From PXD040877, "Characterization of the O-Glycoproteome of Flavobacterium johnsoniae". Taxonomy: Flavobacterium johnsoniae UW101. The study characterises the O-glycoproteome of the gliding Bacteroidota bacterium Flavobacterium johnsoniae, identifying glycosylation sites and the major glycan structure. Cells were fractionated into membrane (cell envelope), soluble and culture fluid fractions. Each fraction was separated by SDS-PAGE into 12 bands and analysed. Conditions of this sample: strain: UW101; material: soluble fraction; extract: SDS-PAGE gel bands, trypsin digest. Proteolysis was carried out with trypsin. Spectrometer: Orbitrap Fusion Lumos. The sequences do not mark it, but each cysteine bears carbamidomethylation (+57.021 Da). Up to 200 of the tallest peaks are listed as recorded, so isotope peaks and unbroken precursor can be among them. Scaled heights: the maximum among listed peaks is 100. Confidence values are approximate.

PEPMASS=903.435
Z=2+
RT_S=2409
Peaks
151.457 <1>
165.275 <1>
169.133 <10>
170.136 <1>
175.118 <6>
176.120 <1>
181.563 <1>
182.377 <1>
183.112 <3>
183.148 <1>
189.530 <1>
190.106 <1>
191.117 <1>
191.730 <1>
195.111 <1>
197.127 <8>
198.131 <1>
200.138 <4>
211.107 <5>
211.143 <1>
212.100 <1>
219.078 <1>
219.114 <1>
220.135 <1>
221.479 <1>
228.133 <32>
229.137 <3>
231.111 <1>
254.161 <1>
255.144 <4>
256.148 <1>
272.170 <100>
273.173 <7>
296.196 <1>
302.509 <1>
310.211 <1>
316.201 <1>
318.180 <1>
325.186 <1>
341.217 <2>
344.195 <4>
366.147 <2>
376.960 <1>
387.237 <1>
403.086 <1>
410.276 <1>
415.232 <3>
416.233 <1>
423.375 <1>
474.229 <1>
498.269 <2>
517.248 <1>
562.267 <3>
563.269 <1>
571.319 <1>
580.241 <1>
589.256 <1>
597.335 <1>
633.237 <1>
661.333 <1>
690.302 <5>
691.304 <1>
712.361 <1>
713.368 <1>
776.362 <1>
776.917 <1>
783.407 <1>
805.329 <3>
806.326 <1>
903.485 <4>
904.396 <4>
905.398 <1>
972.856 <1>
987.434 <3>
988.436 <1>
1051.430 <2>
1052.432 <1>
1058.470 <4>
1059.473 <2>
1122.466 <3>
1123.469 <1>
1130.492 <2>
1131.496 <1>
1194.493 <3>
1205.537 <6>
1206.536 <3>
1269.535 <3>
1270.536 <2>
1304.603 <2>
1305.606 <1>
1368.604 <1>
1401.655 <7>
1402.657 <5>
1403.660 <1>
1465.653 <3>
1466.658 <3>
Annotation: y2 at 272.170; b2 at 228.133; internal-PV-CO at 169.133; internal-PV at 197.127; y2 M+1 at 273.173; b13-H2O at 1401.655; y1 at 175.118; y11-CH4SO at 1205.537; b13-H2O M+1 at 1402.657; y6 at 690.302; b2-NH3 at 211.107; internal-PVF at 344.195; y10-CH4SO at 1058.470; a2 at 200.138; y2-NH3 at 255.144; y7 at 805.329; y9-CH4SO at 987.434; y11 at 1269.535; y11-CH4SO M+1 at 1206.536; y13 M+1 at 1466.658; internal-PVFAM[+15.9949] at 562.267; y13 at 1465.653; y10 at 1122.466; internal-PVFA at 415.232; b2 M+1 at 229.137; y11 M+1 at 1270.536; internal-FAM[+15.9949] at 366.147; y9 at 1051.430; b3 at 341.217; y10-CH4SO M+1 at 1059.473; y12-CH4SO at 1304.603; y2-H2O at 254.161; internal-NIP at 325.186; y4 at 474.229; y12-CH4SO M+1 at 1305.606; internal-PVFAM[+15.9949]V at 661.333; b13-H2O M+2 at 1403.660; internal-AM[+15.9949] at 219.078; y12 at 1368.604; y5 at 589.256; internal-IP at 211.143; internal-FA at 219.114; y7 M+1 at 806.326; internal-VFA at 318.180; y6 M+1 at 691.304; y9 M+1 at 1052.432; internal-PVFA M+1 at 416.233; internal-PV-CO M+1 at 170.136; y9-CH4SO M+1 at 988.436; internal-PVFAM[+15.9949] M+1 at 563.269; y2-NH3 M+1 at 256.148; internal-IPV at 310.211; internal-IP-CO at 183.148; y10 M+1 at 1123.469; internal-FA-CO at 191.117; internal-PV M+1 at 198.131; y1 M+1 at 176.120
Top candidate: LNIPVFAM[+15.9949]VDTN[+0.9840]SDPR
Assignment confidence: 99%
Could also be: -
Intensity explained: 87% | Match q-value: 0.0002 | From protein: Small ribosomal subunit protein uS2 (rpsB, A5FJG9) | Protein's organism: Flavobacterium johnsoniae | Order not shown by the fragments: L1-N2, M8-V9, S13-D14